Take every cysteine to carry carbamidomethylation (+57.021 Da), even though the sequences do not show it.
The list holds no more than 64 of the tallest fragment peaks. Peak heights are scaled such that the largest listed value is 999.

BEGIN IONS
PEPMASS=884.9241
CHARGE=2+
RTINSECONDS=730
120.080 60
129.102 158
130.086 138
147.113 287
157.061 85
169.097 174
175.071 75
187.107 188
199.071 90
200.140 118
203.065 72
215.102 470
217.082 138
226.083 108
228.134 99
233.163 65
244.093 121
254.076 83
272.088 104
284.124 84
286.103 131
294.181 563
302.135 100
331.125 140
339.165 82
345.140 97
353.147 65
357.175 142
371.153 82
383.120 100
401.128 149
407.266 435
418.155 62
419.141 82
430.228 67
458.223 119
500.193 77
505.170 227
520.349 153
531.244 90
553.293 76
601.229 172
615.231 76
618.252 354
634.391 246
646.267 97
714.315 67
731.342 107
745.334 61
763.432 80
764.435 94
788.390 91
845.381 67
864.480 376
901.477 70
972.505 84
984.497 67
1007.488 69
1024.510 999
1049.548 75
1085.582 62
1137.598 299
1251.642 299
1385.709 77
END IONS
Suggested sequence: VDSSENLCTENILFK, probability 99%
Modifications: only the fixed ones | Molecular formula: C75H121N19O28S | Calculated monoisotopic mass: 1767.8349 Da | Mass error: -0.7 ppm | Share of listed intensity explained: 73% | Backbone bonds with an ion: 12 of 14 | Precursor neutral mass: 1767.834 Da
Fragment assignments: {"y1": 147.113, "y2": 294.181, "y3": 407.266, "y4": 520.349, "y5": 634.391, "y6": 763.432, "y7": 864.480, "y8": 1024.510, "y9": 1137.598, "y10": 1251.642, "b2": 215.102, "b3": 302.135, "b7": 745.334, "y1-H2O": 129.102, "y1-NH3": 130.086, "y8-NH3": 1007.488, "b3-H2O": 284.124, "b4-H2O": 371.153, "b5-H2O": 500.193, "b6-NH3": 615.231, "a2": 187.107, "int(SS-H2O)": 157.061, "int(SS)": 175.071, "int(SE-H2O)": 199.071, "int(NL-CO)": 200.140, "int(DS)": 203.065, "int(SE)": 217.082, "int(EN-H2O)": 226.083, "int(NL)": 228.134, "int(EN)": 244.093, "int(SEN)": 331.125, "int(ENL-H2O)": 339.165, "int(TEN)": 345.140, "int(ENL)": 357.175, "int(SSEN)": 418.155, "int(DSSE)": 419.141, "int(TENI)": 458.223, "int(CTEN)": 505.170, "immonium F": 120.080}

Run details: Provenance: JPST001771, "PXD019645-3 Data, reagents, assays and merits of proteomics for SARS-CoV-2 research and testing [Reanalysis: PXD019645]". Experimental condition: material: cells. The digestion used trypsin. Data acquired on Orbitrap Fusion Lumos.